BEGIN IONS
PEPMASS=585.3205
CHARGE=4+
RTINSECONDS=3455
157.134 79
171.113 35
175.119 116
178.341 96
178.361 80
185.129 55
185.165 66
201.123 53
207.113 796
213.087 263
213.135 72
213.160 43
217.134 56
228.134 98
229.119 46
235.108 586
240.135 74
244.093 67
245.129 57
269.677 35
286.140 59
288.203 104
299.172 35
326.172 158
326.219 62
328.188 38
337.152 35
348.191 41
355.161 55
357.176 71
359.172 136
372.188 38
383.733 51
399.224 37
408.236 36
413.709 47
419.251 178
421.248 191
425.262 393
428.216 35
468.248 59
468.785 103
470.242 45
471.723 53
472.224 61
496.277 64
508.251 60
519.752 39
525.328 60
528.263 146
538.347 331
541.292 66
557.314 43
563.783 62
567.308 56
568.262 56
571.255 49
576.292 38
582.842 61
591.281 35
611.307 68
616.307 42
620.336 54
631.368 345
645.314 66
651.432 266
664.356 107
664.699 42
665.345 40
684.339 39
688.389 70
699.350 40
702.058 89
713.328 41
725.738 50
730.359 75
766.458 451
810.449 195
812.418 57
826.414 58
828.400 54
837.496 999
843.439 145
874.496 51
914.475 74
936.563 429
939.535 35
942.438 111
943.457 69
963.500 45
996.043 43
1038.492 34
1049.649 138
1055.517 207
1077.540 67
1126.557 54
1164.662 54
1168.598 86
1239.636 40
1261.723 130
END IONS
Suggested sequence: YALNEKPFNPDLVADLIHLR (0.99)
Formula: C108H168N28O30 | Matched intensity: 76% | Bond coverage: 17 of 19 | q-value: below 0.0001 | Precursor neutral mass: 2337.253 Da | Residues the ladder does not order: N4-E5, P7-F8
Ions assigned: {"y1": 175.119, "y2": 288.203, "y3": 425.262, "y3(2+)": 213.135, "y4": 538.347, "y4(2+)": 269.677, "y5": 651.432, "y5(2+)": 326.219, "y6": 766.458, "y6(2+)": 383.733, "y7": 837.496, "y7(2+)": 419.251, "y8": 936.563, "y8(2+)": 468.785, "y9": 1049.649, "y9(2+)": 525.328, "y10(2+)": 582.842, "y11": 1261.723, "y11(2+)": 631.368, "y11(3+)": 421.248, "y12(2+)": 688.389, "y14(2+)": 810.449, "y15(2+)": 874.496, "y17(2+)": 996.043, "y18(3+)": 702.058, "y19(3+)": 725.738, "b2": 235.108, "b3": 348.191, "b5": 591.281, "b8": 963.500, "b9": 1077.540, "b11(2+)": 645.314, "y3-NH3": 408.236, "a2": 207.113, "int AL-CO": 157.134, "int VA": 171.113, "int AL": 185.129, "int LV-CO": 185.165, "int DL-CO": 201.123, "int PD": 213.087, "int LV": 213.160, "int PF-CO": 217.134, "int LN": 228.134, "int DL": 229.119, "int NE": 244.093, "int PF": 245.129, "int VAD": 286.140, "int ALN": 299.172, "int PDL": 326.172, "int DLV": 328.188, "int LNE": 357.176, "int PFN": 359.172, "int NEK": 372.188, "int DLVA": 399.224, "int ALNE": 428.216, "int PDLVA": 496.277, "int PFNPD": 571.255, "int PDLVAD": 611.307, "int PFNPDL": 684.339}

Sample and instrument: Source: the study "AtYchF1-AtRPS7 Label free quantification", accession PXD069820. The biological source of the sample is Arabidopsis thaliana. Total protein from 11-day-old whole seedlings, chloroform-methanol precipitation, urea lysis, DTT/iodoacetamide, overnight tryptic digestion, C18 desalting; label-free LC-MS/MS on an Orbitrap Fusion Lumos. Experimental condition: material: whole seedlings; time: 11 days old. The digestion used trypsin. MS instrument: Orbitrap Fusion Lumos | fragmentation: HCD.